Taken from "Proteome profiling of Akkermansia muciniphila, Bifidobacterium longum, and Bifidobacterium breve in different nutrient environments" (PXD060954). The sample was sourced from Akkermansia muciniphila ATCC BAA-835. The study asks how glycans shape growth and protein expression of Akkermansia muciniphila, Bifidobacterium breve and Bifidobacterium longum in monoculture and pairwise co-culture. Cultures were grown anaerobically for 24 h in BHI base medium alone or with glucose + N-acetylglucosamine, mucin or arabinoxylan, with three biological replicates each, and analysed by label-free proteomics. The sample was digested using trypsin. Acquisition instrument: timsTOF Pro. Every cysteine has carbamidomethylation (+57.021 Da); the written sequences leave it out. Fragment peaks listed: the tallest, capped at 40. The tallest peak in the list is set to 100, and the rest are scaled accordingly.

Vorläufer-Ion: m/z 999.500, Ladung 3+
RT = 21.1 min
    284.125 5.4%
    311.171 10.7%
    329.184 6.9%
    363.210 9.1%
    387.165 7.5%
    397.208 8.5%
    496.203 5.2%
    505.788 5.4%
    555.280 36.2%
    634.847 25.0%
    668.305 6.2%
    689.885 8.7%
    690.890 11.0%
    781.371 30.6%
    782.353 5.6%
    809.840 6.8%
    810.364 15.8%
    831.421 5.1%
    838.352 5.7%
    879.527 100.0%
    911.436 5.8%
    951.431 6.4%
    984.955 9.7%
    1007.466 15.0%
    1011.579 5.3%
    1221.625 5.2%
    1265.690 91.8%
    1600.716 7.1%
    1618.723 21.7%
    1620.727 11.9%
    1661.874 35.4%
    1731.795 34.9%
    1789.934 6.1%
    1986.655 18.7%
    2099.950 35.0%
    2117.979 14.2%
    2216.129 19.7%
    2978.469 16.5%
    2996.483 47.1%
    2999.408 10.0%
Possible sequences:
#1 ISQPEPEPEAEQPGELPGTMPPPASLLGK	very likely
PTMs: none
Elemental formula: C132H210N32O45S
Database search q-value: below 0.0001
Protein: Uncharacterized protein (Amuc_1127, B2UR68)
Residues: 56-84
Species: Akkermansia muciniphila
Precursor neutral mass: 2995.478 Da
Residues whose order the peaks leave open: I1-Q3, P4-E5, P6-E7, P8-E9, A10-E11, P13-E15, P17-T19, P21-K29
Fragment ions: 879.53 -> y9+, 505.79 -> y10++, 1265.69 -> y13+, 689.89 -> y14++, 1661.87 -> y17+, 1789.93 -> y18+, 2216.13 -> y22+, 1221.63 -> y24++, 329.18 -> b3+, 555.28 -> b5+, 781.37 -> b7+, 1007.47 -> b9+, 1618.72 -> b15+, 1731.80 -> b16+, 2117.98 -> b20+, 311.17 -> b3-H2O+, 1600.72 -> b15-H2O+, 2099.95 -> b20-H2O+, 2996.48 -> parent+, 284.13 -> int. PGE, 397.21 -> int. PGEL